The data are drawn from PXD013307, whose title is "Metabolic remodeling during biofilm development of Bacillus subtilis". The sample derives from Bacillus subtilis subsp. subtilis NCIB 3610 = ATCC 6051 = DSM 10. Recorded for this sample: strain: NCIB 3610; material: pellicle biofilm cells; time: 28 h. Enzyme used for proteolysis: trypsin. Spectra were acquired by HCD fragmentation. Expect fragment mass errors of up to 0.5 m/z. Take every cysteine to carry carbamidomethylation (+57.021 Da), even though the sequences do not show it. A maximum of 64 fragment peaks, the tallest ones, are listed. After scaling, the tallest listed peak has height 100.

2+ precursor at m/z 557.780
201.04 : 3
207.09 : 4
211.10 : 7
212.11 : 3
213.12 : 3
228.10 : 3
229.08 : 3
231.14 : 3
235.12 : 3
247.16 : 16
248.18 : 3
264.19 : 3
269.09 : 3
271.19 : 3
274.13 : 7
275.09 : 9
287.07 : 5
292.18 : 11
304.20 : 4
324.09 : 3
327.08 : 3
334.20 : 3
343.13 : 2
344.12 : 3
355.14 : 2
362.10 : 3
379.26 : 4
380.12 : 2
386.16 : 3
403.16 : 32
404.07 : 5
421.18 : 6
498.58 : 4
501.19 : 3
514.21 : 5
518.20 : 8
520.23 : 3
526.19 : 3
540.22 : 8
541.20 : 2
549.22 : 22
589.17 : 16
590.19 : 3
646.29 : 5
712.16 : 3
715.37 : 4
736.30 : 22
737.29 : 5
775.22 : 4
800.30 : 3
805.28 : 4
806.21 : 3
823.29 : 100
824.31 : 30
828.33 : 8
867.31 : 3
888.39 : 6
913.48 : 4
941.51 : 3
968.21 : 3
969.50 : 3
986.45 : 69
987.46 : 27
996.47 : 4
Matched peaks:
mz,ion
304.20,y2 +ER
403.16,y3 +V
518.20,y4 +D
589.17,y5 +A
736.30,y6 +F
823.29,y7 +S
986.45,y8 +Y
292.18,b2 +KY
379.26,b3 +S
526.19,b4 +F
287.07,y2-NH3
386.16,y3-NH3
501.19,y4-NH3
805.28,y7-H2O
274.13,b2-H2O
275.09,b2-NH3
362.10,b3-NH3
264.19,a2
404.07,y3 iso1
590.19,y5 iso1
737.29,y6 iso1
824.31,y7 iso1
987.46,y8 iso1
Interpretation: KYSFADVER
Conf.: 99%
Modifications: none
Bond coverage: 7 of 8
From protein: HTH-type transcriptional regulator TnrA (tnrA, Q45666)
Protein positions: 50-58
Protein's organism: Bacillus subtilis
Precursor neutral mass: 1113.545 Da
Residues the ladder does not order: E8-R9